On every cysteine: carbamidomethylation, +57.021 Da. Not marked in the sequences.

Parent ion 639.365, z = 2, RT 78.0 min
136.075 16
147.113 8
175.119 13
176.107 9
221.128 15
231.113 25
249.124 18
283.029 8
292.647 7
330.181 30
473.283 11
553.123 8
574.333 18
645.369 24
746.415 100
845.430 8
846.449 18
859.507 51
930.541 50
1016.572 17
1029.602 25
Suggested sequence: FTVAITATGLQR [0.65]; alternatively FTVALTATGLQR [0.30]
The sequence fits with Ile and with Leu.
Neutral mass: 1276.715 Da
Marked peaks, assuming the first:
m/z 175.119: y_1
m/z 473.283: y_4
m/z 574.333: y_5
m/z 645.369: y_6
m/z 746.415: y_7
m/z 859.507: y_8
m/z 930.541: y_9
m/z 1029.602: y_10
m/z 249.124: b_2
m/z 231.113: b_2-H2O
m/z 330.181: b_3-H2O
m/z 221.128: a_2

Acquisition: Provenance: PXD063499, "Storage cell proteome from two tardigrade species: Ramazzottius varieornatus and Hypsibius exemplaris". Organisms in this study: Ramazzottius varieornatus and Hypsibius exemplaris. Two tardigrade species with different desiccation tolerance were compared by proteomics of their isolated storage cells, aiming to identify protein differences that could explain the tolerance disparity. Storage cells were isolated from starved adult animals of each species. Experimental condition: material: storage cells; treatment: starved 48 h. The sample was digested using trypsin. The peptide ions were fragmented by HCD; the mass spectrometer was Orbitrap Exploris 480.